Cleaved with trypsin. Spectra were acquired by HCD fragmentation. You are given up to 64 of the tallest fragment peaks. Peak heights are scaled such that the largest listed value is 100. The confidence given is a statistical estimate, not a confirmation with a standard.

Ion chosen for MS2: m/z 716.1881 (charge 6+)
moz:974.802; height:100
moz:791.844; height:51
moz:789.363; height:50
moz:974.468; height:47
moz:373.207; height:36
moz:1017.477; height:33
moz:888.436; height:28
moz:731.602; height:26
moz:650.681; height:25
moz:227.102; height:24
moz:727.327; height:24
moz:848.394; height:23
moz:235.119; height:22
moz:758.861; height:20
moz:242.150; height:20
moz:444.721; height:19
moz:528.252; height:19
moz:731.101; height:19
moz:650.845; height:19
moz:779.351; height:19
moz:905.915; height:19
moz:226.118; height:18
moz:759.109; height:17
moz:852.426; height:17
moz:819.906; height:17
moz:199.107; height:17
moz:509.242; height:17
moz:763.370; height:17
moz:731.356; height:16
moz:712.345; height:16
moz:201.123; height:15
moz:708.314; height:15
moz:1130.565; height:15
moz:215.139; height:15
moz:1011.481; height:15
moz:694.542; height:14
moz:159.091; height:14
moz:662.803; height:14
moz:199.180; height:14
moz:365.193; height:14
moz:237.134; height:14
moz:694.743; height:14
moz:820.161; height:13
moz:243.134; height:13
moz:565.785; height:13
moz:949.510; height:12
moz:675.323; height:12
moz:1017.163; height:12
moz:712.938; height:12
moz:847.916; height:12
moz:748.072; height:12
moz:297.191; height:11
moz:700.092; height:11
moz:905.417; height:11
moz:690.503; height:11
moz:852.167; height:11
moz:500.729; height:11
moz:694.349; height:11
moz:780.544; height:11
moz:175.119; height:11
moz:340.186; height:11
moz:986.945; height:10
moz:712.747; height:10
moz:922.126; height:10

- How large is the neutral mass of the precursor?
  Taking the proton mass 1.00728 off the m/z and then multiplying by 6 gives 4291.085 Da.

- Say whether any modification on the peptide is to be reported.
  Yes, the peptide is modified: carbamidomethylation on C27.

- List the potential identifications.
  VHQYFNVELIQPGAVKVYAYYNLEESC(cam)TRFYHPEK
Chance of being right: 0.99

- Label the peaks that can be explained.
  226.118: internal PGA, 237.134: b2, 365.193: b3, 373.207: y3, 444.721: b7++, 500.729: b8-NH3++, 509.242: b8++, 528.252: b4, 565.785: b9++, 662.803: y10++, 675.323: b5, 727.327: y11++, 789.363: b6, 791.844: y12++, 848.394: y13++, 888.436: b7, 905.417: y14++, 905.915: y14++ 13C, 974.468: y24+++, 974.802: y24+++ 13C, 986.945: y15++, 1017.163: y25+++, 1017.477: b8, 1130.565: b9

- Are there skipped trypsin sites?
  Missed cleavages: 2; C-terminal to K16 and R29.